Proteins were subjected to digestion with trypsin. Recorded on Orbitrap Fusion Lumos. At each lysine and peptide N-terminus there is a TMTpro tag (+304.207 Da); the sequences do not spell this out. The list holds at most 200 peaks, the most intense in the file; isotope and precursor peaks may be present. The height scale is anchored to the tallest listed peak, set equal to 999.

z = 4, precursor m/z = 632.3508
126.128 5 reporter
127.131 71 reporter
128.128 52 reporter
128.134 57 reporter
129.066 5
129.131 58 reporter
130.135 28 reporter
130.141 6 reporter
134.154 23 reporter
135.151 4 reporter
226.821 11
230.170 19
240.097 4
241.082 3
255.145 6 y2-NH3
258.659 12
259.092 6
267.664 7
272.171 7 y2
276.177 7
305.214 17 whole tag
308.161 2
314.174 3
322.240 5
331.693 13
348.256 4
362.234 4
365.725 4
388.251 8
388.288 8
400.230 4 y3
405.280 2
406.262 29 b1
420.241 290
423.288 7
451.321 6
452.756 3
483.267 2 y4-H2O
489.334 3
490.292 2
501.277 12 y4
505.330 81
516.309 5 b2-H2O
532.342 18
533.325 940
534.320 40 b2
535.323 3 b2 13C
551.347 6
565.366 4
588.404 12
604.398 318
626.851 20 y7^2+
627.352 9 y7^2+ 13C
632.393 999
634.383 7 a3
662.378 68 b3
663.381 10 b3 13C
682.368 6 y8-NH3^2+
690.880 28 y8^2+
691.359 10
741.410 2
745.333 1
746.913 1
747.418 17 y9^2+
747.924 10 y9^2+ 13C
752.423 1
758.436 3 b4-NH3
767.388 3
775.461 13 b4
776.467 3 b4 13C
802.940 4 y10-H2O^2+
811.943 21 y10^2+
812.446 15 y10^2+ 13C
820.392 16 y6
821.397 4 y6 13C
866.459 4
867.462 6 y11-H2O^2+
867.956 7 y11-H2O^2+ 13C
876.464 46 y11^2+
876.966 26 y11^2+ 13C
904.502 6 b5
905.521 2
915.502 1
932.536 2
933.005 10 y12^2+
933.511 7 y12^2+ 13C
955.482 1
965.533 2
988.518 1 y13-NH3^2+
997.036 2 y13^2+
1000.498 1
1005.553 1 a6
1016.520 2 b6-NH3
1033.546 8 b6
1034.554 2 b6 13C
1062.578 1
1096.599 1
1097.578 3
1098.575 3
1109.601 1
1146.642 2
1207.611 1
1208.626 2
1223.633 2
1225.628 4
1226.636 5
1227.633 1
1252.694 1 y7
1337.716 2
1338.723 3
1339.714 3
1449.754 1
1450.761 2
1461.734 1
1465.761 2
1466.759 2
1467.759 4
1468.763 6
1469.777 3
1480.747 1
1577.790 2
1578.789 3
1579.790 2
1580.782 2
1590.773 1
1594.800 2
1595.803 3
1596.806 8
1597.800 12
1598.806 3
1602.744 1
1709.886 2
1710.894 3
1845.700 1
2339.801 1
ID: TQQIEELQKEW(kyn)TQPR (probable, 90%)
Modifications: oxidation to kynurenine on W11
Monoisotopic mass: 2525.3735 Da
Share of listed intensity explained: 21%
Cleavages seen: 12 of 14
Residues the ladder does not order: E10-W11, P14-R15